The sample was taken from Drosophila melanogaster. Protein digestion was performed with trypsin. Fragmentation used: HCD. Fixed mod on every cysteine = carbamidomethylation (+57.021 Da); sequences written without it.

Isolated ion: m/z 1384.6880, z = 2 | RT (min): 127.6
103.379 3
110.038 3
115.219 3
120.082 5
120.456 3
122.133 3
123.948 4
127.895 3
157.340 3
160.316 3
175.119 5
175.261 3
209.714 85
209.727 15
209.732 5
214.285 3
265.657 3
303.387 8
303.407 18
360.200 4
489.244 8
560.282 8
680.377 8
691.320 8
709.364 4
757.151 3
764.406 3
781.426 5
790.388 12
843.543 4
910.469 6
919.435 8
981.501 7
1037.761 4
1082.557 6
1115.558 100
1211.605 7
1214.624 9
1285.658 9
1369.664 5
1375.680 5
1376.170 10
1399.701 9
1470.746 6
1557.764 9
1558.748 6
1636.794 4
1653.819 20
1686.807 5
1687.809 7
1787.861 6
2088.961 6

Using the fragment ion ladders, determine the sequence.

Precursor m/z 1384.6880, charge 2+, neutral mass 2767.361 Da.

The y ions, taken from the C-terminus, build up from water plus a proton (19.018):
y1 175.119: +156.101 = R
y3 360.200: +185.081 = a gap (could be A + N, or G + Q, in either order)
y4 489.244: +129.044 = E
y5 560.282: +71.038 = A
y6 691.320: +131.038 = M
y7 790.388: +99.068 = V
y8 919.435: +129.047 = E
y10 1115.558: +196.123 = a gap (could be P + V, in either order)
y11 1214.624: +99.066 = V
y12 1285.658: +71.034 = A
y13 1399.701: +114.043 = N
y14 1470.746: +71.045 = A
y15 1557.764: +87.018 = S
y16 1686.807: +129.043 = E
y17 1787.861: +101.054 = T
Final y -> MH+: 980.51 = a gap, left open

b ions in order from the N-terminus, measured from a proton (1.007):
b(n) 680.377: +679.370 = a gap, left open
b(n) 781.426: +101.049 = T
b(n) 910.469: +129.043 = E
b(n) 981.501: +71.032 = A
b(n) 1082.557: +101.056 = T
b(n) 1211.605: +129.048 = E
b(n) 1369.664: +158.059 = a gap (could be A + S, or G + T, in either order)
b(n) 1653.819: +284.155 = a gap (could be Q + R, in either order)

That gives {679.370}TEATESANAV{196.123}EVMAE{185.081}R; these steps do not settle the rest.

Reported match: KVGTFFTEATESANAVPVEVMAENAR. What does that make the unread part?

679.370 = KVGTFF (calculated 679.369)
196.123 = PV (calculated 196.121)
185.081 = NA (calculated 185.080)
Calculated mass 2767.349 Da; observed 2767.361 Da.

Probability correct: 0.99
Fragment matches:
immonium F: 120.082
y1: 175.119
y3: 360.200
y4: 489.244
y5: 560.282
b6: 680.377
y6: 691.320
b7-NH3: 764.406
b7: 781.426
y7: 790.388
b8: 910.469
y8: 919.435
b9: 981.501
b10: 1082.557
y10: 1115.558
b11: 1211.605
y11: 1214.624
y12: 1285.658
b13: 1369.664
prec-H2O++: 1375.680
prec-NH3++: 1376.170
y13: 1399.701
y14: 1470.746
y15: 1557.764
b16-NH3: 1636.794
b16: 1653.819
y16: 1686.807
y16 M+1: 1687.809
y17: 1787.861